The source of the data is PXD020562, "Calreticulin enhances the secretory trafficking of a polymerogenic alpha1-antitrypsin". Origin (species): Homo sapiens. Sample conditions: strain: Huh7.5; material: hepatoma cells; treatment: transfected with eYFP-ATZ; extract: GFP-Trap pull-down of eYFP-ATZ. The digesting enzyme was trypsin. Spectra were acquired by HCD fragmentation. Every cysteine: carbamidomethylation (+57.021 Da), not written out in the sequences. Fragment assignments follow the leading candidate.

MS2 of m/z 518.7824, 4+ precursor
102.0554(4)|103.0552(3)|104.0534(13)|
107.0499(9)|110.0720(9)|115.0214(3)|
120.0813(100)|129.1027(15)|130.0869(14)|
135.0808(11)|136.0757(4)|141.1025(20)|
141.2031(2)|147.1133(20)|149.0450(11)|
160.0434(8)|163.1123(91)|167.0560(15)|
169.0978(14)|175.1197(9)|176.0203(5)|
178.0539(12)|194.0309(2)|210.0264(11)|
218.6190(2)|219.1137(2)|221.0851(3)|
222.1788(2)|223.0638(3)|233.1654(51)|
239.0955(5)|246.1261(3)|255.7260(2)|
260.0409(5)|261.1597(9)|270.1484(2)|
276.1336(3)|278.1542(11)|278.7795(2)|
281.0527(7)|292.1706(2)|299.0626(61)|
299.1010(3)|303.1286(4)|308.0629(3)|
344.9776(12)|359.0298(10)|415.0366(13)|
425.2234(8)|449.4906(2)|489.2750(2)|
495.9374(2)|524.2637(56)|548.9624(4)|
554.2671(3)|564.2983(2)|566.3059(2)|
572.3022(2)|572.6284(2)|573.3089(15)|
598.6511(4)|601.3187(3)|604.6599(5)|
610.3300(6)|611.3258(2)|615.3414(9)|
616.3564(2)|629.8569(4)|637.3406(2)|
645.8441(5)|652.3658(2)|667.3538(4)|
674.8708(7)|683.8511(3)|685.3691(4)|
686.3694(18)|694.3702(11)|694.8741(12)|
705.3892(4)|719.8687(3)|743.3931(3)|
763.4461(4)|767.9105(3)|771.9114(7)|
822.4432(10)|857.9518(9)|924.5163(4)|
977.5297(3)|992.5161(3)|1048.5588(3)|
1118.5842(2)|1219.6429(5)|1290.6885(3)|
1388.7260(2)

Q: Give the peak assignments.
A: y1 147.1133 | y2 278.1542 | y3 425.2234 | y4 554.2671 | y5 667.3538 | y8 992.5161 | y11(2+) 674.8708 | y12(2+) 743.3931 | y12(3+) 495.9374 | y13(2+) 771.9114 | y14(2+) 822.4432 | y15(2+) 857.9518 | y15(3+) 572.3022 | y16(3+) 604.6599 | b2 261.1597 | y1-H2O 129.1027 | y1-NH3 130.0869 | y9-NH3(2+) 566.3059 | b13-NH3 1388.7260 | b13-H2O(2+) 694.3702 | b13-NH3(2+) 694.8741 | a2 233.1654 | PAT internal 270.1484 | immonium E 102.0554 | immonium M 104.0534 | immonium H 110.0720 | immonium F 120.0813

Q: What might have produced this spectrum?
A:
1) FIPATGHSLRPLDIEFMK (high)

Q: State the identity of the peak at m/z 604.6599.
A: m/z 604.6599 is labelled y16(3+), which refers to the last 16 residues (PATGHSLRPLDIEFMK), charge 3+.

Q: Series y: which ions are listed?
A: y1, y2, y3, y4, y5, y8, y11, y12, y13, y14, y15 and y16.